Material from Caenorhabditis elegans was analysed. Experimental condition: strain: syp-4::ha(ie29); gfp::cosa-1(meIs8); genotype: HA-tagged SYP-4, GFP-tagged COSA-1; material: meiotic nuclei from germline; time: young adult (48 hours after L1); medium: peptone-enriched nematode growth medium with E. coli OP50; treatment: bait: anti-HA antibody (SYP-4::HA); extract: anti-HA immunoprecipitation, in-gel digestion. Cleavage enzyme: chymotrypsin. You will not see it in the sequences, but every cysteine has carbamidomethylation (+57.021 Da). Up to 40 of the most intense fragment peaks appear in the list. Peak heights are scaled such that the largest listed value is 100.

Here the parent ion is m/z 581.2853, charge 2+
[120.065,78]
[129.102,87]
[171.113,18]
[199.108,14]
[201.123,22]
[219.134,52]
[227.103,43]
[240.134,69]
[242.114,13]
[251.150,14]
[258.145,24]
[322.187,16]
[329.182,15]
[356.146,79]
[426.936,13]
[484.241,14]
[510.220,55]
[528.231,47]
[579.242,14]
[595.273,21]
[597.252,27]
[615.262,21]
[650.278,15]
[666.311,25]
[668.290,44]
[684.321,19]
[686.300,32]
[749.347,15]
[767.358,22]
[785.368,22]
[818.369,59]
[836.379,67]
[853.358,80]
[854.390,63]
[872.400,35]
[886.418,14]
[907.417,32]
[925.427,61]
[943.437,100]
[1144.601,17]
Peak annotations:
y1+	120.065
y2+	219.134
b2+	258.145
b4+	484.241
b6+	684.321
b7+	785.368
b8+	872.400
b9+	943.437
y2-H2O+	201.123
y9-H2O+	886.418
b2-H2O+	240.134
b5-H2O+	595.273
b6-H2O+	666.311
b7-H2O+	767.358
b8-H2O+	854.390
b9-H2O+	925.427
internal-AV	171.113
internal-PE-CO	199.108
internal-PE	227.103
internal-PEE	356.146
internal-PEEAT	528.231
internal-PEEATS	615.262
ID: EKPEEATSAVT, probability 99%
Modifications: none | Formula: C48H80N12O21 | Theoretical neutral mass: 1160.5561 Da | Intensity explained: 58% | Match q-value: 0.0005 | Measured neutral mass: 1160.556 Da | Order not fixed by the main ion series: E1-K2, P3-E4, E5-A6